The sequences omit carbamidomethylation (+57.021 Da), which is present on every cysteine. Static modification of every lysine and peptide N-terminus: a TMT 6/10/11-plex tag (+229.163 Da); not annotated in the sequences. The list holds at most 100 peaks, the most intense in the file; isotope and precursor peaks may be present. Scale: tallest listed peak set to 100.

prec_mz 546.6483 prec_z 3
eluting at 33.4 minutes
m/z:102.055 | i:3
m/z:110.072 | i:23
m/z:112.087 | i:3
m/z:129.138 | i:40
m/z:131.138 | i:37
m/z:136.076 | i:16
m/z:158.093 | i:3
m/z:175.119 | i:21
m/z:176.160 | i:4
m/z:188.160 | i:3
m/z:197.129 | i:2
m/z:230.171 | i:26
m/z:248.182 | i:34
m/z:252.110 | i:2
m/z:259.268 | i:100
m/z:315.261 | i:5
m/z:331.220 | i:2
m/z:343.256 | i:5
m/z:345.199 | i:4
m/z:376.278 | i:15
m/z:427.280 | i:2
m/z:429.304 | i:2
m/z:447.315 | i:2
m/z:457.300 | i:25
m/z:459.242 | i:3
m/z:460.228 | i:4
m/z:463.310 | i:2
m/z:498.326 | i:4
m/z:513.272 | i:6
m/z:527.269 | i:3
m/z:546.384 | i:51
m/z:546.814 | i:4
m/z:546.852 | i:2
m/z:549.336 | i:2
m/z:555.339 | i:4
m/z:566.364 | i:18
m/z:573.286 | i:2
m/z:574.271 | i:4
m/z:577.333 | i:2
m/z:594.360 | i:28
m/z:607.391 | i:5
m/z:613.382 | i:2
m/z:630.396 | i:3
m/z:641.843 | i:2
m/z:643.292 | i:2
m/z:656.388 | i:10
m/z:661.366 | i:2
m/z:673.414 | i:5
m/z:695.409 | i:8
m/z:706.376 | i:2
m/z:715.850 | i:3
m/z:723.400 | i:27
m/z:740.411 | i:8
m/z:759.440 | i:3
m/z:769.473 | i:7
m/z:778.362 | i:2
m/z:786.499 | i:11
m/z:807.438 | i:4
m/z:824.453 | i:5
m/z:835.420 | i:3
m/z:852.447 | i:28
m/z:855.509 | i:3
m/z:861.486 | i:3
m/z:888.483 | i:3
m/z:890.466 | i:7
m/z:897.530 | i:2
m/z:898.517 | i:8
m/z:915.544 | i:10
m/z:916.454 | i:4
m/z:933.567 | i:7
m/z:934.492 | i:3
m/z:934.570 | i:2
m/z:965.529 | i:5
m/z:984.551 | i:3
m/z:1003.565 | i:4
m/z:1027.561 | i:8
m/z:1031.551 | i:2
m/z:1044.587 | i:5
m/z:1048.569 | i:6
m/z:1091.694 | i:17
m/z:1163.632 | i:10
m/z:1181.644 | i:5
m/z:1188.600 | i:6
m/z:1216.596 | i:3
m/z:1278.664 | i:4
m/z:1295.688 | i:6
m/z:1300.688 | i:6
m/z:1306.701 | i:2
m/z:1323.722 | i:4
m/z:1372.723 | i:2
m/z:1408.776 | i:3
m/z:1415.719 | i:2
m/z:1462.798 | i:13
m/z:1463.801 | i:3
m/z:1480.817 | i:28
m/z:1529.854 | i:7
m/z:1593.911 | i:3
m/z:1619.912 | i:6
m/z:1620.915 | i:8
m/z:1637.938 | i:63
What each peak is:
y1: 175.119
y2: 331.220
y5: 673.414
y6: 786.499
y7: 915.544
y8: 1044.587
y9: 1181.644
y10: 1295.688
b1: 343.256
b2: 457.300
b3: 594.360
b4: 723.400
b5: 852.447
b6: 965.529
y1-NH3: 158.093
y3-NH3: 427.280
y4-NH3: 555.339
y5-NH3: 656.388
y6-NH3: 769.473
y7-H2O: 897.530
y7-NH3: 898.517
y8-NH3: 1027.561
y9-H2O: 1163.632
y10-NH3: 1278.664
b3-NH3: 577.333
b4-NH3: 706.376
b5-NH3: 835.420
b7-H2O: 1048.569
a1: 315.261
a2: 429.304
a3: 566.364
a4: 695.409
a5: 824.453
parent: 1637.938
imm. E: 102.055
imm. H: 110.072
imm. R-NH3: 112.087
intact tag: 230.171
reporter ion: 129.138
reporter ion: 131.138
Proposed sequence: LNHEELTQLRR [99%]
Precursor error: +1.1 ppm
Share of listed intensity explained: 51%
Bond coverage: 8 of 10
Protein match: Putative phosphatase YhcW (yhcW, P54607)
Species: Bacillus subtilis
Measured neutral mass: 1636.923 Da

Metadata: Sampled organism(s): Bacillus subtilis PY79. Sample conditions: strain: PY79; material: mature spores; extract: high pH reversed-phase peptide fraction; fraction: 4. Cleavage enzyme: trypsin. Measurements were performed with Orbitrap Fusion as the instrument.